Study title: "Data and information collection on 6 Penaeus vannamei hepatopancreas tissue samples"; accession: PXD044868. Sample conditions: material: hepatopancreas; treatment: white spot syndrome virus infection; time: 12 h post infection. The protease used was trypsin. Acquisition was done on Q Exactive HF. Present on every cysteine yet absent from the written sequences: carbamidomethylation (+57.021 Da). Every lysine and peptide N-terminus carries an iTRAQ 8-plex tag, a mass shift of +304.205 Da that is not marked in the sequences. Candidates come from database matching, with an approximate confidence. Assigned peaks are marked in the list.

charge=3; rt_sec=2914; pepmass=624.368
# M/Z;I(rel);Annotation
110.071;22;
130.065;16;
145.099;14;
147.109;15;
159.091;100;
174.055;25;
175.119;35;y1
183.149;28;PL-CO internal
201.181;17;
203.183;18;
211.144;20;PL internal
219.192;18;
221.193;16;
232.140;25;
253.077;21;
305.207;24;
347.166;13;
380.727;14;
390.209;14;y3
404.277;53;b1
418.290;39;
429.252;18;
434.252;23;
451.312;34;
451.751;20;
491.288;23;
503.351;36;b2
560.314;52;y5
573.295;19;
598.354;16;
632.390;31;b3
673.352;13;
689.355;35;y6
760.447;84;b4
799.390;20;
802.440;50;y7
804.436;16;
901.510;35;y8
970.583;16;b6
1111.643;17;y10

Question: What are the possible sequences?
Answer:
1) VVEQPLVLEGLSQR (0.99)

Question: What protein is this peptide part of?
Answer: Putative arylsulfatase D-like (C7M84_017043, A0A3R7PA42), residues 292 to 305.